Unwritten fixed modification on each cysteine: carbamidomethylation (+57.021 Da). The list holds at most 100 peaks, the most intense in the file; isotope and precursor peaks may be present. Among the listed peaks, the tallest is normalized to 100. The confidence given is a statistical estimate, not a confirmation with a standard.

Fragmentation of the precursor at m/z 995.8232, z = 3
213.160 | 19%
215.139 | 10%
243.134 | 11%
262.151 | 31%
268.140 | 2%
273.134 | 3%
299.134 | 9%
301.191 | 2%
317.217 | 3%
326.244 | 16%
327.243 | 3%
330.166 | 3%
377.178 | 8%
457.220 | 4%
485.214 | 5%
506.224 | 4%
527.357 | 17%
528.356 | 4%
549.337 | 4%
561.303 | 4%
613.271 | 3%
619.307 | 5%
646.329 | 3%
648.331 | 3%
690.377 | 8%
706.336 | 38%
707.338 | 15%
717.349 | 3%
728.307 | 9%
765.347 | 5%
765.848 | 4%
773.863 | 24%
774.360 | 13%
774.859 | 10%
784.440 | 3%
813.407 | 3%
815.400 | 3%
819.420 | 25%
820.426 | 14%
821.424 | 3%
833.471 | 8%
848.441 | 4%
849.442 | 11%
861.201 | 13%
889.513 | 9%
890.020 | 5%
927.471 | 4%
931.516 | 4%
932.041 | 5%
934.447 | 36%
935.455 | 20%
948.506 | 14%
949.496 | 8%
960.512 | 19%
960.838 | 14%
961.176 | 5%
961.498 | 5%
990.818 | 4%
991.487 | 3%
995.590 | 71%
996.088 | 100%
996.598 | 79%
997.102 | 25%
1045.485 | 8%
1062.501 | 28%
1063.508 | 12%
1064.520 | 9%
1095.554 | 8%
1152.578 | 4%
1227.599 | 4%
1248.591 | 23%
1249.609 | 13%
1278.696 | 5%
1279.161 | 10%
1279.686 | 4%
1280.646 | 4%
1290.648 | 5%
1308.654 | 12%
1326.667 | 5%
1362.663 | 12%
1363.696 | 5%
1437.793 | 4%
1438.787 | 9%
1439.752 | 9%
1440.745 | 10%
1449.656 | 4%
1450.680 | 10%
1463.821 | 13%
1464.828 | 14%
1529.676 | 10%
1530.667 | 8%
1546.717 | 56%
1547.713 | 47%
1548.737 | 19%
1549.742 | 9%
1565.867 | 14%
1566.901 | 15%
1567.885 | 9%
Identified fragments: a2 at 215.139, b2 at 243.134, y2 at 262.151, PSN internal at 299.134, b3 at 330.166, y3 at 377.178, PSNW internal at 485.214, y4 at 506.224, PSNWQ internal at 613.271, y5 at 619.307, y6 at 706.336, y6 iso1 at 707.338, y13-NH3++ at 765.347, y13-NH3++ iso1 at 765.848, y13++ at 773.863, y13++ iso1 at 774.360, y13++ iso2 at 774.859, y7 at 819.420, y7 iso1 at 820.426, y7 iso2 at 821.424, b7 at 849.442, y8 at 934.447, y8 iso1 at 935.455, b8 at 948.506, y9-NH3 at 1045.485, y9 at 1062.501, y9 iso1 at 1063.508, y9 iso2 at 1064.520, b9 at 1095.554, b10 at 1152.578, y10 at 1248.591, b12-H2O at 1308.654, b12 at 1326.667, b24++ at 1362.663, b13 at 1439.752, b13 iso1 at 1440.745, y12 at 1449.656, y13-NH3 at 1529.676, y13-NH3 iso1 at 1530.667, y13 at 1546.717, y13 iso1 at 1547.713
Likeliest peptide: LESYVKEVFGSSLPSNWQDISLEDSR
Probability correct: 99%
Share of listed intensity explained: 47%
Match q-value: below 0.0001
Source protein: Large ribosomal subunit protein mL50 (MRPL50, Q8N5N7)
Location: 70-95
Precursor neutral mass: 2984.448 Da
Order taken from the database: L1-E2, Y4-E7, S15-N16, S25-R26

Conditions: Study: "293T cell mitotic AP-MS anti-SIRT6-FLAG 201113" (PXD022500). Sample source (organism): Homo sapiens. Recorded for this sample: strain: HEK293T; material: cells; treatment: paclitaxel (mitotic arrest); time: mitosis; medium: DMEM with 10% fetal bovine serum; extract: anti-FLAG immunoprecipitation, in-gel digest. Proteolytic enzyme: trypsin. How were the spectra acquired? On Q Exactive HF, using HCD.